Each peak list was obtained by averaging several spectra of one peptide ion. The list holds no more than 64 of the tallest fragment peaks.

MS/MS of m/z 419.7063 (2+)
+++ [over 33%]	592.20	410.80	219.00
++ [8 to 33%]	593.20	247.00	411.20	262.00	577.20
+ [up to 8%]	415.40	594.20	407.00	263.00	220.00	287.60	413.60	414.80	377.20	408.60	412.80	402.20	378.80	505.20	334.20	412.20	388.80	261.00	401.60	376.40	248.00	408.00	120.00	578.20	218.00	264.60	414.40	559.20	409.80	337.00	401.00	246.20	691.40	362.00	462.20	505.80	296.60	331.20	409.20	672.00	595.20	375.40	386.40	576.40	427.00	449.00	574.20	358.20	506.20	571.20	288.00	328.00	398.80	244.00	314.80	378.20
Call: FVSQDSR
Estimated probability: 98%
Formula: C35H55N11O13; Calculated monoisotopic mass: 837.3981 Da; Explained intensity: 62%; Order taken from the database: S6-R7
Identified fragments:
mz,ion
592.20,y5
410.80,parent-H2O^2+
219.00,a2
593.20,y5 isotope
247.00,b2
262.00,y2
577.20,b5
377.20,y3
505.20,y4
334.20,b3
578.20,b5 isotope
559.20,b5-H2O
691.40,y6
462.20,b4
378.20,y3 isotope

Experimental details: The sample under study is from Danio rerio. Fragment ions were generated by CID. MS2 resolution: low (0.5 m/z tolerance).